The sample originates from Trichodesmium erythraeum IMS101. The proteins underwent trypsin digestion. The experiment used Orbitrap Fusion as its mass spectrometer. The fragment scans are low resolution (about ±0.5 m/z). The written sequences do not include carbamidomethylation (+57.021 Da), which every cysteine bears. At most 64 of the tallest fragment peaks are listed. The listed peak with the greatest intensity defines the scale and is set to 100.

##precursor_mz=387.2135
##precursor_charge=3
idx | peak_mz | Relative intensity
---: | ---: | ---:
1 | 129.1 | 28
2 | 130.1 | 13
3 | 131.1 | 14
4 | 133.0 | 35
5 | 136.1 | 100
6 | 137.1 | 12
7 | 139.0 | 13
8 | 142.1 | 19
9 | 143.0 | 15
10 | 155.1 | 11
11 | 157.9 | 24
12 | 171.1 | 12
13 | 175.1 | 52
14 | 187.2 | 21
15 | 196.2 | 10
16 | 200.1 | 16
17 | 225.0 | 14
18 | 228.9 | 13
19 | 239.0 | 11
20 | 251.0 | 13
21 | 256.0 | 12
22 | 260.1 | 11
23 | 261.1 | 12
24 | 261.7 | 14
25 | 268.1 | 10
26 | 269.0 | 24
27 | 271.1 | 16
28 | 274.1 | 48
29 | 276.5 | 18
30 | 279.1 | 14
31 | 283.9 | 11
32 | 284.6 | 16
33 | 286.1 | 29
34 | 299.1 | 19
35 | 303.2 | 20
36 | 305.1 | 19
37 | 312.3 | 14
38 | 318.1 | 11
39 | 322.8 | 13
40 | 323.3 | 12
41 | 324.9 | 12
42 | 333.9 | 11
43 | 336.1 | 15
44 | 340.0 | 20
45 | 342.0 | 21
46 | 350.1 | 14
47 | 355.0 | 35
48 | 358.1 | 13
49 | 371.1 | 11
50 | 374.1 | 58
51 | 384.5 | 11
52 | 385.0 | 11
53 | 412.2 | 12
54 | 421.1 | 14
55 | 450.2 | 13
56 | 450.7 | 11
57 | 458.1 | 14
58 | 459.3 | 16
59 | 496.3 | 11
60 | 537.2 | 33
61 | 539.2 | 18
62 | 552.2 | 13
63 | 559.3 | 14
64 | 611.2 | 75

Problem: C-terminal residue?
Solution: Arginine, symbol R.

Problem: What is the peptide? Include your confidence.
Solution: KFLSFYAQR, almost certain

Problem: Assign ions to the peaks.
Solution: 175.1 y1, 303.2 y2, 374.1 y3, 537.2 y4, 312.3 b5^2+, 136.1 Imm-Y

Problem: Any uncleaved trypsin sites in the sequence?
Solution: 1 altogether: after K1.